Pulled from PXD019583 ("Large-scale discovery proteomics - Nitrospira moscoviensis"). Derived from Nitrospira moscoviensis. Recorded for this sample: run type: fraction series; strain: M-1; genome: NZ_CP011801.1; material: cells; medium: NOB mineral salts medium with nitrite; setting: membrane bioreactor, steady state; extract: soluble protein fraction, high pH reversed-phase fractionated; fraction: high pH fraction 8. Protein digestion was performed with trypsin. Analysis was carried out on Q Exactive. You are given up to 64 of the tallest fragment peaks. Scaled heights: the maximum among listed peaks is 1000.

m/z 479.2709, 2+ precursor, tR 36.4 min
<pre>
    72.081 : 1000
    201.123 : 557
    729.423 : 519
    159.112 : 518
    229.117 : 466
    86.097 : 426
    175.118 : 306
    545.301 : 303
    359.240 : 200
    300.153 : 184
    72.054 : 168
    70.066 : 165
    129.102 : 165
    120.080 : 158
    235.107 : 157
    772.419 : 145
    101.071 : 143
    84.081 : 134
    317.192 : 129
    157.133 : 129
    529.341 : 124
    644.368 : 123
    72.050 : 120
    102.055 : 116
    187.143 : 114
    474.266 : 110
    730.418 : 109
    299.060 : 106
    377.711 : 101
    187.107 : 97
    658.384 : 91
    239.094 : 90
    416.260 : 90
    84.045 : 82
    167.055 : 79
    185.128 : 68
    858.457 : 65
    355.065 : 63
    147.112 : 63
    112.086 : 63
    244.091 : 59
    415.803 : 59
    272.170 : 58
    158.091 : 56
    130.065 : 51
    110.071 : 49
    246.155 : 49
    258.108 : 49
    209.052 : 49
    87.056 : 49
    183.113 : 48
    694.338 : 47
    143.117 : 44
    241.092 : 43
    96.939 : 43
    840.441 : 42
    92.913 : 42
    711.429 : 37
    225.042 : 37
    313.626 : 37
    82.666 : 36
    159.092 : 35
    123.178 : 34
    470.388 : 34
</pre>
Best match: VEAIADAIR (very high)
Explained intensity: 54%
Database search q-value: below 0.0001
Taxon: Nitrospira moscoviensis
Observed mass: 956.527 Da
Residues whose order the peaks leave open: A7-I8
Peak identities:
175.12 → y1
359.24 → y3
474.27 → y4
545.30 → y5
658.38 → y6
729.42 → y7
858.46 → y8
229.12 → b2
300.15 → b3
158.09 → y1-17
201.12 → a2
157.13 → internal AI-28
185.13 → internal AI
258.11 → internal ADA
72.08 → Imm-V
84.05 → Imm-E-18
86.10 → Imm-L/I
102.06 → Imm-E
112.09 → Imm-R-17
Likely co-fragmented peptide: SVQDLVAAR, 2+, precursor 479.77. Ions: b2 187.11, y2 246.16, y3 317.19, y4 416.26, y5 529.34, y6 644.37